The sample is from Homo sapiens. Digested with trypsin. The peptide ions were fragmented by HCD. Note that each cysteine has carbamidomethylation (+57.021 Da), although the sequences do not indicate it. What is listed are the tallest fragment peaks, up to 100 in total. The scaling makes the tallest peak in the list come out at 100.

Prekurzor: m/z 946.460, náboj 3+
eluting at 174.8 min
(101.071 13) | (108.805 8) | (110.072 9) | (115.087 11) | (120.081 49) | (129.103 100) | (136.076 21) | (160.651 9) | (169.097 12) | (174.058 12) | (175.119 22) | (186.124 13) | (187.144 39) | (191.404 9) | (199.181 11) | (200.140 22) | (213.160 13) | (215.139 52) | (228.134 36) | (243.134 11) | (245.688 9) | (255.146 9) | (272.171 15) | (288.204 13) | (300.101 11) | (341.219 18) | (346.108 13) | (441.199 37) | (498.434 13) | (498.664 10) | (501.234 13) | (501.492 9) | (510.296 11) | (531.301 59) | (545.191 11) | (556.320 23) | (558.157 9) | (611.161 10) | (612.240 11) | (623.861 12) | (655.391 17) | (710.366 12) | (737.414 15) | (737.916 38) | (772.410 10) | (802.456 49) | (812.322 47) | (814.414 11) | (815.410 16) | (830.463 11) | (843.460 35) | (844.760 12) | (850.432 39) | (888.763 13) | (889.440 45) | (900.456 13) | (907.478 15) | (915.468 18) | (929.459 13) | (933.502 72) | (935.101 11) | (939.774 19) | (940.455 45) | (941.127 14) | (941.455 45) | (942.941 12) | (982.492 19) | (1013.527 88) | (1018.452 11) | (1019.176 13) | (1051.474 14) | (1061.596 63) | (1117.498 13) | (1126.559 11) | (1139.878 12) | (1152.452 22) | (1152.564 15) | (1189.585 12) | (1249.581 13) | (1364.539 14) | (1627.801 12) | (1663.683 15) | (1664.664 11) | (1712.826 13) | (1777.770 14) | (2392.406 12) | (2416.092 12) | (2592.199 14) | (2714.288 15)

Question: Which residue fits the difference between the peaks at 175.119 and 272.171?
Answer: With a residue mass of 97.053, proline (P) matches the gap of 97.052.

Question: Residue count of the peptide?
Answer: It contains 25 residues.

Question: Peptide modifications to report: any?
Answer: Yes, this peptide has carbamylation on the N-terminus.

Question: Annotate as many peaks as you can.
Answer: 101.071 = immonium Q | 110.072 = immonium H | 120.081 = immonium F | 175.119 = y1 | 186.124 = y3^2+ | 255.146 = y2-17 | 272.171 = y2 | 441.199 = internal PDLD | 531.301 = y9^2+ | 556.320 = y5 | 655.391 = y6 | 737.414 = y13^2+ | 802.456 = y7 | 812.322 = b7 | 843.460 = y15^2+ | 850.432 = y23^3+ | 907.478 = y16^2+ | 933.502 = y8 | 940.455 = prec-18^3+ | 1013.527 = y18^2+ | 1018.452 = b18^2+ | 1061.596 = y9 | 1152.452 = b10 | 1364.539 = b12 | 1663.683 = b15

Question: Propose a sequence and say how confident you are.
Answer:
1) (+43.01)-MNGTLDHPDQPDLDAIKMFVGQVPR | very strong